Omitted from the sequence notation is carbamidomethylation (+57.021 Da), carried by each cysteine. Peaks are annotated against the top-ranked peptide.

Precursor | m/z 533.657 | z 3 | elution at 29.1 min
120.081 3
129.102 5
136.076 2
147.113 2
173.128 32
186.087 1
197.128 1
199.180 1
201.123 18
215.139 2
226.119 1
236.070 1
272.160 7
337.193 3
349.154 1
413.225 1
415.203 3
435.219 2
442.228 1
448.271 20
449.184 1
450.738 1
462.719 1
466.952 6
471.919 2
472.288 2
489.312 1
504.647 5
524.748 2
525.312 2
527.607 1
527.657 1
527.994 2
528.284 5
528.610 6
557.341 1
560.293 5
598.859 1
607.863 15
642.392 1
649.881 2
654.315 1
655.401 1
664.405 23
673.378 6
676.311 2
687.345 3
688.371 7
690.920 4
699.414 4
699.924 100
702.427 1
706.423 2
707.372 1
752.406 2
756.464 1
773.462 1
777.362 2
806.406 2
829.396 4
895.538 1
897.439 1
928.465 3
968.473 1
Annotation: 699.924 (y13^2), 173.128 (a2), 664.405 (y12^2), 201.123 (b2), 607.863 (y11^2), 272.160 (b3), 466.952 (y13^3), 504.647 (y14^3), 129.102 (y1-H2O), 690.920 (y13-H2O^2), 527.994 (precursor-H2O^3+i), 435.219 (y4), 147.113 (y1), 215.139 (int(IT)), 557.341 (y10^2), 527.657 (precursor-H2O^3), 655.401 (y12-H2O^2), 642.392 (b6), 756.464 (y14^2), 598.859 (y11-H2O^2), 197.128 (int(IT-H2O))
Shortlist:
* SLAITRPLALKSNSK (near certain)
Calculated mass: 1597.9515 Da | Bond coverage: 8 of 14 | Order taken from the database: P7-K11, S12-S14

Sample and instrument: Sample conditions: run type: standard. Acquired with HCD fragmentation. No biological sample was used; the peptides were synthesised.